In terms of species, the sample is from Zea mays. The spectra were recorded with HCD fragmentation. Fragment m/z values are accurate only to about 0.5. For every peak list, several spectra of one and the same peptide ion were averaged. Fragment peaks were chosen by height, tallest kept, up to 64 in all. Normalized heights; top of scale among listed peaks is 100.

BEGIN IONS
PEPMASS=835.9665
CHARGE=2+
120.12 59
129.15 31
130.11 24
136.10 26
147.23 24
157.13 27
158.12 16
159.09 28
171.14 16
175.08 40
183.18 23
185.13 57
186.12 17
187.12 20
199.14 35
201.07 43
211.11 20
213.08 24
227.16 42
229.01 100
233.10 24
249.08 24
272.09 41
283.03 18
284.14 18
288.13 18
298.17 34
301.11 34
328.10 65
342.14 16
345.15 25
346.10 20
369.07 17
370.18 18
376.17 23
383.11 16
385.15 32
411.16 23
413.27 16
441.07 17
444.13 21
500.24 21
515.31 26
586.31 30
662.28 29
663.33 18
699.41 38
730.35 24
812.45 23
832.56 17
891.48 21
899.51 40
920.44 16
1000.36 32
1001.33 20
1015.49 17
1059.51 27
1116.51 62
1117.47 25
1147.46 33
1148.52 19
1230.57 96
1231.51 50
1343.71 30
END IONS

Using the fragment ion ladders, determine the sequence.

The neutral mass calculated from the precursor m/z 835.9665 and charge 2+ is 1669.918 Da.

y ladder, read from the C-terminal end, beginning with water plus a proton (19.018):
y1 175.08: +156.06 = R
y2 288.13: +113.05 = L/I
y3 345.15: +57.02 = G
y4 444.13: +98.98 = V
y5 515.31: +71.18 = A
y6 586.31: +71.00 = A
y7 699.41: +113.10 = L/I
y8 812.45: +113.04 = L/I
y9 899.51: +87.06 = S
y ion 1059.51: +160.00 = a gap that may be C + G (this step gives no order)
y ion 1116.51: +57.00 = G
y ion 1230.57: +114.06 = N
y ion 1343.71: +113.14 = L/I
Mass difference, last y ion to MH+: 327.22 = a stretch that the mass alone does not identify

b series | from N-terminus | start H+ (1.007):
b2 229.01: +228.00 = a gap that may be D + L/I, or E + V, or M + P, or N + N (this step gives no order)
b3 328.10: +99.09 = V
b4 441.07: +112.97 = L/I

These steps get as far as {228.00}VLNG{160.00}SLLAAVGLR, leaving the gaps open. L is written for L/I.

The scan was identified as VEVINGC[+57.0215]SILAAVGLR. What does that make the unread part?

Gap 228.00 -> VE (228.111)
Gap 160.00 -> C[+57.0215] (160.031)
The peptide's calculated mass is 1669.919 Da.

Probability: 99%
Peaks accounted for: 175.08 y1 | 288.13 y2 | 345.15 y3 | 444.13 y4 | 515.31 y5 | 586.31 y6 | 699.41 y7 | 812.45 y8 | 899.51 y9 | 1059.51 y10 | 1116.51 y11 | 1230.57 y12 | 1343.71 y13 | 229.01 b2 | 328.10 b3 | 441.07 b4 | 157.13 y1-H2O | 211.11 b2-H2O | 201.07 a2 | 413.27 a4 | 1117.47 y11+i | 1231.51 y12+i